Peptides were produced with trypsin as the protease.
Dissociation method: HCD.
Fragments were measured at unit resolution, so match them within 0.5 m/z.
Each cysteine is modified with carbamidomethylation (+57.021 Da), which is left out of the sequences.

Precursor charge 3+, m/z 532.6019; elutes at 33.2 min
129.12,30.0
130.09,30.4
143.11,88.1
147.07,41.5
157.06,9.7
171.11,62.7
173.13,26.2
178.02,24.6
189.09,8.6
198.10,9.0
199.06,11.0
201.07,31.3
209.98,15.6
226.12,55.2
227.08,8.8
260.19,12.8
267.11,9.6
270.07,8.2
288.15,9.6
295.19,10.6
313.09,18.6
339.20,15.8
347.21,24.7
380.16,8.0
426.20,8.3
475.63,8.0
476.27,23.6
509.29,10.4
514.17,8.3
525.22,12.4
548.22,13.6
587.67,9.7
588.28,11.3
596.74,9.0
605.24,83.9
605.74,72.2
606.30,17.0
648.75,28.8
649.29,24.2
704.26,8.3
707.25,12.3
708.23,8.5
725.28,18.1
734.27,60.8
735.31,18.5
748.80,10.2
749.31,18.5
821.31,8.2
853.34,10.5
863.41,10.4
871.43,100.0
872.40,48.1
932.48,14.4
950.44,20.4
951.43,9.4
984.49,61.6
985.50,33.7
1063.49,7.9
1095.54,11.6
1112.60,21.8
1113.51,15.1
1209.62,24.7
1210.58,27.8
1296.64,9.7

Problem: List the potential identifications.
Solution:
1. VAESPQLHEEESLK | near certain

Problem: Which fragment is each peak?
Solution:
129.12 → y(1)-H2O
130.09 → y(1)-NH3
143.11 → a(2)
147.07 → y(1)
171.11 → b(2)
260.19 → y(2)
347.21 → y(3)
476.27 → y(4)
588.28 → y(5)-NH3
605.74 → y(10)++
648.75 → y(11)++
725.28 → b(13)++ or b(7)
734.27 → y(6)
735.31 → y(6) isotope
749.31 → y(13)++
871.43 → y(7)
872.40 → y(7) isotope
984.49 → y(8)
985.50 → y(8) isotope
1095.54 → y(9)-NH3
1112.60 → y(9)
1113.51 → y(9) isotope
1209.62 → y(10)
1296.64 → y(11)

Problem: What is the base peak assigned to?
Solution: The signal at m/z 871.43 corresponds to y(7), namely the last 7 residues (HEEESLK), charge 1+.